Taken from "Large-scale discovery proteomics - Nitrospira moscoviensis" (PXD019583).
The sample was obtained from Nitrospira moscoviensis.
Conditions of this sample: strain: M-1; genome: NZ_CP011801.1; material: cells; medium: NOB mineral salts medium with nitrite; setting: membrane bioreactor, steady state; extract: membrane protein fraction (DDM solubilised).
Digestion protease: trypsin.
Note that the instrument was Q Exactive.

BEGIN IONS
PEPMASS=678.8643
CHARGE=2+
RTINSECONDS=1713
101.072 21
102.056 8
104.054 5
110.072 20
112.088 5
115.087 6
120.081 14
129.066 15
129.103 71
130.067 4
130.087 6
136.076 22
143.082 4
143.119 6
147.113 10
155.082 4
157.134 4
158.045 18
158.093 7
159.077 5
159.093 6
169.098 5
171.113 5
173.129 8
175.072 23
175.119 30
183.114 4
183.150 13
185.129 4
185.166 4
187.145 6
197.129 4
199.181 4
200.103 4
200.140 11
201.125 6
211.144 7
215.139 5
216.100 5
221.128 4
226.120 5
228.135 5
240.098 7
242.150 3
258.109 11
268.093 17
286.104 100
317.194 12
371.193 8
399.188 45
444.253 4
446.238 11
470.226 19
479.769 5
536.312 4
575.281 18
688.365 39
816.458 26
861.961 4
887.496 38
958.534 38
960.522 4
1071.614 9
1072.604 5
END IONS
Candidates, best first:
  [+27.9949]-EQLAAKLEEAAR | 0.90
Modifications: formylation on the N-terminus | Chemical formula: C57H97N17O21 | Error: +7.0 ppm | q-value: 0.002 | From protein: OmpA-like domain-containing protein (NITMOv2_2507, A0A0K2GD97) | Species: Nitrospira moscoviensis | Residues whose order the peaks leave open: none
Matched peaks:
immonium Q	101.072
immonium E	102.056
immonium R-NH3	112.088
internal-AA-CO	115.087
internal-AA	143.082
internal-LA-CO	157.134
b1+	158.045
y1-NH3+	158.093
y1+	175.119
internal-LA	185.129
internal-AK	200.140
internal-QL	242.150
a2+	258.109
b2-H2O+	268.093
b2+	286.104
y3+	317.194
a3+	371.193
b3+	399.188
y8++	444.253
y4+	446.238
b4+	470.226
y9++	479.769
y10++	536.312
y5+	575.281
y6+	688.365
y7+	816.458
y8+	887.496
y9+	958.534
y10+	1071.614